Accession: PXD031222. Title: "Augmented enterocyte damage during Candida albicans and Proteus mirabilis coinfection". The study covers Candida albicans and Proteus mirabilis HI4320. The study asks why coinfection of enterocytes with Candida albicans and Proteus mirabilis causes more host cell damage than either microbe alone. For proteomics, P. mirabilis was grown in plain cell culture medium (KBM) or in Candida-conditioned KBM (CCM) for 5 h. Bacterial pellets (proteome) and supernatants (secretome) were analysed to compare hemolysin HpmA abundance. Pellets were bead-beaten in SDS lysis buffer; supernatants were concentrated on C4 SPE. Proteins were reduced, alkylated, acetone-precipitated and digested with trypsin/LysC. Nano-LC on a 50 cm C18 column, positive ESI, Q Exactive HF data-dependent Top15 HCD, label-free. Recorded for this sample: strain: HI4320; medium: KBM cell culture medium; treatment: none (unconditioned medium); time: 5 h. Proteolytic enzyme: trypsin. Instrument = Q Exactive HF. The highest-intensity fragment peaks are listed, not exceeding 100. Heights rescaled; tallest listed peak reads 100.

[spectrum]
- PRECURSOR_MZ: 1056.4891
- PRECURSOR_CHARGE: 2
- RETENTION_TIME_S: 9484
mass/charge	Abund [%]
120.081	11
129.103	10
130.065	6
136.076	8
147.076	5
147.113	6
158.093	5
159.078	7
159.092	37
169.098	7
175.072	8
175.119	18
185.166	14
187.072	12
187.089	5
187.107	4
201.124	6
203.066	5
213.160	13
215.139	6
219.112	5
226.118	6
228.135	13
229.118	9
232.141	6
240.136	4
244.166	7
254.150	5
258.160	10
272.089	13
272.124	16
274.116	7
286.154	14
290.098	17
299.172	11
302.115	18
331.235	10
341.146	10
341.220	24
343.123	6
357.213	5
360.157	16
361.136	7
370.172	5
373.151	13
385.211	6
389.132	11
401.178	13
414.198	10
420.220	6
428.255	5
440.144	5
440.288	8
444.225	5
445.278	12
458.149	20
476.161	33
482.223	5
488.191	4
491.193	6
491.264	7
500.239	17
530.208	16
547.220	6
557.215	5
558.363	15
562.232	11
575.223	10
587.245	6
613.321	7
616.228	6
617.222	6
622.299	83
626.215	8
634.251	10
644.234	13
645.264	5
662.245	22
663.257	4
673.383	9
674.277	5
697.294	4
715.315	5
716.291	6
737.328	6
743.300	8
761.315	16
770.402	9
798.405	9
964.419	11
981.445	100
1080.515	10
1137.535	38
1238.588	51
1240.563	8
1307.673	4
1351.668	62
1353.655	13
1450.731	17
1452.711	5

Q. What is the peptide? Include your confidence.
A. SSDADWVITGVPFDMATSGR (99%)

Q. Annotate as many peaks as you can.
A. 175.119 (y1), 232.141 (y2), 420.220 (y4), 491.264 (y5), 622.299 (y6), 737.328 (y7), 981.445 (y9), 1080.515 (y10), 1137.535 (y11), 1238.588 (y12), 1351.668 (y13), 1450.731 (y14), 175.072 (b2), 290.098 (b3), 361.136 (b4), 476.161 (b5), 662.245 (b6), 761.315 (b7), 158.093 (y1-NH3), 964.419 (y9-NH3), 272.089 (b3-H2O), 343.123 (b4-H2O), 458.149 (b5-H2O), 644.234 (b6-H2O), 743.300 (b7-H2O), 147.076 (a2), 634.251 (a6), 159.078 (int(TG)), 185.166 (int(VI-CO)), 187.072 (int(DA)), 203.066 (int(SD)), 213.160 (int(VI)), 215.139 (int(IT)), 254.150 (int(GVP)), 258.160 (int(WV-CO)), 286.154 (int(WV)), 302.115 (int(DW)), 360.157 (int(PFD)), 373.151 (int(ADW)), 389.132 (int(SDAD)), 491.193 (int(PFDM)), 562.232 (int(PFDMA)), 120.081 (immonium F), 159.092 (immonium W)